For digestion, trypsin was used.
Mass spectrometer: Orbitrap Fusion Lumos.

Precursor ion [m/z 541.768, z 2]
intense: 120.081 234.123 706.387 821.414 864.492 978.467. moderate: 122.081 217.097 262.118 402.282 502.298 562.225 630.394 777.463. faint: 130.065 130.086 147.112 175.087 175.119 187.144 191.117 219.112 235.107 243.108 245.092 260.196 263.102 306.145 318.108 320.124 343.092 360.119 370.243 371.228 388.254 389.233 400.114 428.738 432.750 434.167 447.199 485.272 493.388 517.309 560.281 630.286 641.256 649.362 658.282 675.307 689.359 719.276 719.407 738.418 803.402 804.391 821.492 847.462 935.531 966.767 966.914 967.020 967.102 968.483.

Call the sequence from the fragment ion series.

Precursor: m/z 541.768; charge: 2+; neutral mass: 1081.521 Da.

Reading the y ions from the C-terminus, with water plus a proton (19.018) as the start:
y1 147.112: +128.094 = K
y2 260.196: +113.084 = L/I
y3 388.254: +128.058 = Q
y4 502.298: +114.044 = N
y5 649.362: +147.064 = F
y6 706.387: +57.025 = G
y7 821.414: +115.027 = D
y8 968.483: +147.069 = F
The whole peptide (MH+) lies 114.05 above the last y ion, matching N

b-ion ladder, read starting at the N-terminus, from a single proton (1.007):
b2 262.118: +261.111 = perhaps F + N (order unknown)
b4 434.167: +172.049 = perhaps D + G (order unknown)

Sequence matched: NFDGFNQLK (theoretical mass 1081.519 Da). The ladders do not distinguish L from I.

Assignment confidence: confident, 99%
Explained peaks: {"y1": 147.11, "y2": 260.20, "y3": 388.25, "y4": 502.30, "y5": 649.36, "y6": 706.39, "y7": 821.41, "y8": 968.48, "b2": 262.12, "b4": 434.17, "y1-NH3": 130.09, "y3-H2O": 370.24, "y3-NH3": 371.23, "y4-NH3": 485.27, "y6-NH3": 689.36, "y7-H2O": 803.40, "y7-NH3": 804.39, "b2-NH3": 245.09, "b3-NH3": 360.12, "a2": 234.12, "int. FD-CO": 235.11, "int. NQ": 243.11, "int. FD": 263.10, "int. FDG": 320.12, "int. GFNQ": 447.20, "immonium F": 120.08}